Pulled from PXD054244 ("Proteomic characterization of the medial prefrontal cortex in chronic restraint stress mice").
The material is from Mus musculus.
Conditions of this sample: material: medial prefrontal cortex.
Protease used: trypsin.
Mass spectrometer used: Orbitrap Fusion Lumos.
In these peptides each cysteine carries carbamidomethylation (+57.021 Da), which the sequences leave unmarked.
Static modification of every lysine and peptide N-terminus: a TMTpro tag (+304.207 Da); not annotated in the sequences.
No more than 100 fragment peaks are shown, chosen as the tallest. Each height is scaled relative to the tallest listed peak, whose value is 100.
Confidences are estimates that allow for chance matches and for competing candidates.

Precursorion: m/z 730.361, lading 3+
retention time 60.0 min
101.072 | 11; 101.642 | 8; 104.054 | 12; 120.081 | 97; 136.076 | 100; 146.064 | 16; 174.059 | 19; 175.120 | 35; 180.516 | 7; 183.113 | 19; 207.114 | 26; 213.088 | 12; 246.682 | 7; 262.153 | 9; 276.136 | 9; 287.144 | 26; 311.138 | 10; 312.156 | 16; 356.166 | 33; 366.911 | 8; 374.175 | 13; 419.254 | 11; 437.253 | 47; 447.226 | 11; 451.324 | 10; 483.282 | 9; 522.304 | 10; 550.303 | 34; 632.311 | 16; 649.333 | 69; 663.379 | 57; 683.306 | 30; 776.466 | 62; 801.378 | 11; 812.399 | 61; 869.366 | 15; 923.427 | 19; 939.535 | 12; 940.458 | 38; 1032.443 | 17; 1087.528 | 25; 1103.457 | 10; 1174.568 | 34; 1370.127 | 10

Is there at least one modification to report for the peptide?
Nope.

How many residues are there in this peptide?
15 residues long.

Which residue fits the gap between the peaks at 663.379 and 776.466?
The gap is 113.087, which matches leucine or isoleucine (L/I), residue mass 113.084.

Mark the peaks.
175.12 [y1], 262.15 [y2], 683.31 [y5], 869.37 [y7], 1032.44 [y8], 1103.46 [y9], 419.25 [b1], 550.30 [b2], 663.38 [b3], 776.47 [b4], 939.54 [b5], 374.18 [y3-NH3], 522.30 [a2], 311.14 [internal YF], 104.05 [immonium M], 120.08 [immonium F], 136.08 [immonium Y]

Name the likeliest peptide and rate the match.
#1 NMLLYFAYADYEESR, 0.99

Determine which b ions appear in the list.
b1, b2, b3, b4 and b5.

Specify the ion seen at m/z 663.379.
The peak at m/z 663.379 comes from b3, that is, the first 3 residues (NML), charge 1+.